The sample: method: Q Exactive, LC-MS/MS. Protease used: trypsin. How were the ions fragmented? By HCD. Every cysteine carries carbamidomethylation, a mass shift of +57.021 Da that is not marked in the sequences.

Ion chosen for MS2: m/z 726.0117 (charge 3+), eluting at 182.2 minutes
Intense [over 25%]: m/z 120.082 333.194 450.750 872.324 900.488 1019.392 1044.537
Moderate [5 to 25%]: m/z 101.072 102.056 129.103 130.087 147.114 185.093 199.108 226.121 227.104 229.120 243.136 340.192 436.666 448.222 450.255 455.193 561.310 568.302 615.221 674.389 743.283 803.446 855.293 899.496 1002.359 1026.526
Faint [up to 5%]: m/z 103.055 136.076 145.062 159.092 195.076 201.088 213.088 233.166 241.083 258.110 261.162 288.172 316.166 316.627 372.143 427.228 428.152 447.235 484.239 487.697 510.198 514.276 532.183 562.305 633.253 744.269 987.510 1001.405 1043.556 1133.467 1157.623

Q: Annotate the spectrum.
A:
147.114 → y_1 +K
333.194 → y_2 +W
448.222 → y_3 +N[+0.9840]
561.310 → y_4 +I
674.389 → y_5 +L
803.446 → y_6 +E
900.488 → y_7 +P
450.750 → y_7^2
987.510 → y_8 +S
1044.537 → y_9 +G
1157.623 → y_10 +L
213.088 → b_2 +DP
455.193 → b_4 +QN
615.221 → b_5 +C
743.283 → b_6 +Q
872.324 → b_7 +E
1019.392 → b_8 +F
129.103 → y_1-18
130.087 → y_1-17
316.166 → y_2-17
1026.526 → y_9-18
195.076 → b_2-18
855.293 → b_7-17
1002.359 → b_8-17
185.093 → a_2
145.062 → internal-GS
199.108 → internal-PE-28
226.121 → internal-PQ
227.104 → internal-PE
229.120 → internal-IN[+0.9840]
233.166 → internal-FL-28
243.136 → internal-EL
258.110 → internal-QE
261.162 → internal-FL
532.183 → internal-NCQE
568.302 → internal-PELIN[+0.9840]
101.072 → immonium Q
102.056 → immonium E
120.082 → immonium F
159.092 → immonium W

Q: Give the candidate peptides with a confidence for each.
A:
* DPQNCQEFLGSPELIN[+0.9840]WK	0.98